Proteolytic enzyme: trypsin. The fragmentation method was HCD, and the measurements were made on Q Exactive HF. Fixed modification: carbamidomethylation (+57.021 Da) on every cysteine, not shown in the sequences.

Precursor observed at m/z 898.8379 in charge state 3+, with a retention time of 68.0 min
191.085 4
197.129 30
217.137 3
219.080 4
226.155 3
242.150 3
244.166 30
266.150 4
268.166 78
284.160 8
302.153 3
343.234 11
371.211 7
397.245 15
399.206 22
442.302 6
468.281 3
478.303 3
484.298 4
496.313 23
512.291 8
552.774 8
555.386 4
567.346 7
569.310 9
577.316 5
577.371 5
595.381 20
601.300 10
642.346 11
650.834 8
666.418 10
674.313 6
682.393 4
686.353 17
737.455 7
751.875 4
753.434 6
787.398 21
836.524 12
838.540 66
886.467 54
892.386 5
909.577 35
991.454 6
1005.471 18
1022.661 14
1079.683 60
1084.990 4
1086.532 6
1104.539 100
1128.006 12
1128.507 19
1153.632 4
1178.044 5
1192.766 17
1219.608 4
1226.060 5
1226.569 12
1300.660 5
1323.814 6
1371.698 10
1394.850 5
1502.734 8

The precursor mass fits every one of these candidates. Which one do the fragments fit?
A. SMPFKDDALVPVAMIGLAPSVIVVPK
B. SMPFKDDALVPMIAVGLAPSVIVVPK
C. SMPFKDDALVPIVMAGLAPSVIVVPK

Chosen: A (SMPFKDDALVPVAMIGLAPSVIVVPK). b and y ions matched to peaks: 23 for A, 14 for B and 14 for C.

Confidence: 99%
Matched peaks: 191.085 -> a2, 197.129 -> int(VP), 219.080 -> b2, 226.155 -> y2-H2O, 242.150 -> int(GLA), 244.166 -> y2, 266.150 -> int(PSV-H2O), 268.166 -> int(PVA), 284.160 -> int(PSV), 302.153 -> int(VAM), 343.234 -> y3, 397.245 -> int(PSVI), 399.206 -> int(PVAM), 442.302 -> y4, 496.313 -> int(PSVIV), 512.291 -> int(PVAMI), 552.774 -> b10^2+, 555.386 -> y5, 569.310 -> int(PVAMIG), 595.381 -> int(PSVIVV), 601.300 -> b11^2+, 650.834 -> b12^2+, 674.313 -> int(PFKDDA), 686.353 -> b13^2+, 751.875 -> b14^2+, 838.540 -> y8, 892.386 -> b8, 909.577 -> y9, 1005.471 -> b9, 1022.661 -> y10, 1079.683 -> y11, 1086.532 -> b10-H2O, 1104.539 -> b10, 1192.766 -> y12, 1300.660 -> b12, 1323.814 -> y13, 1371.698 -> b13, 1394.850 -> y14, 1502.734 -> b14